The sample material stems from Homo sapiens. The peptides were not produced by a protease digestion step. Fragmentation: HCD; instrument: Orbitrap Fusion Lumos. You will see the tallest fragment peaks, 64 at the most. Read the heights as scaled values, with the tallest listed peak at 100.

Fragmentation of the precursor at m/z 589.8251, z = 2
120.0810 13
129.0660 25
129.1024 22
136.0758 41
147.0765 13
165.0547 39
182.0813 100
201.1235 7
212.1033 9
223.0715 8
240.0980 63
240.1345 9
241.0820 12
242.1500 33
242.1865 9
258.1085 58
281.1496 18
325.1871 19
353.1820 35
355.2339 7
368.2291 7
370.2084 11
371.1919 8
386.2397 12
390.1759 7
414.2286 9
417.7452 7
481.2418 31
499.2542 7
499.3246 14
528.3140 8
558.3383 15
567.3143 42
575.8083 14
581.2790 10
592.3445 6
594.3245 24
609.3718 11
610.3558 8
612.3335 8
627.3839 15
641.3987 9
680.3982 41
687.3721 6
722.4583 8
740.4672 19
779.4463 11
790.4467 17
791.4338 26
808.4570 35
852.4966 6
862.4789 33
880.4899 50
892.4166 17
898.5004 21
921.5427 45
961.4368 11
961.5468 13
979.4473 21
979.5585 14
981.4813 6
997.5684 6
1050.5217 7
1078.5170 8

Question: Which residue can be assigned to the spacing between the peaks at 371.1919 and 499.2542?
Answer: The peaks are 128.0623 apart, matching glutamine (Q) with residue mass 128.0586.

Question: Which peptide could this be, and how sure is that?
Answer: EQIQLKGTVY
ID confidence: 99%

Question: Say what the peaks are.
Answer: 136.08 [immonium Y], 182.08 [y1], 201.12 [int(TV)], 240.10 [b2-18], 241.08 [b2-17], 242.15 [int(QI)], 242.19 [int(LK)], 258.11 [b2], 281.15 [y2], 353.18 [b3-18], 355.23 [int(IQL)], 370.21 [int(QIQ)], 371.19 [b3], 386.24 [int(KGTV)], 481.24 [b4-18], 499.25 [b4], 567.31 [y5], 594.32 [b5-18], 612.33 [b5], 680.40 [y6], 779.45 [b7-18], 790.45 [y7-18], 791.43 [y7-17], 808.46 [y7], 880.49 [b8-18], 898.50 [b8], 921.54 [y8], 979.56 [b9-18], 997.57 [b9]

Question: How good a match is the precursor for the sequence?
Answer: Calculated m/z 589.8244 implies an error of +1.2 ppm.

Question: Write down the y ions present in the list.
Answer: y1, y2, y5, y6, y7 and y8.

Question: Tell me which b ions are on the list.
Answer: b2, b3, b4, b5, b8 and b9.

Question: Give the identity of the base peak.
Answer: m/z 182.0813 is due to y1, that is, the last residue (Y), charge 1+.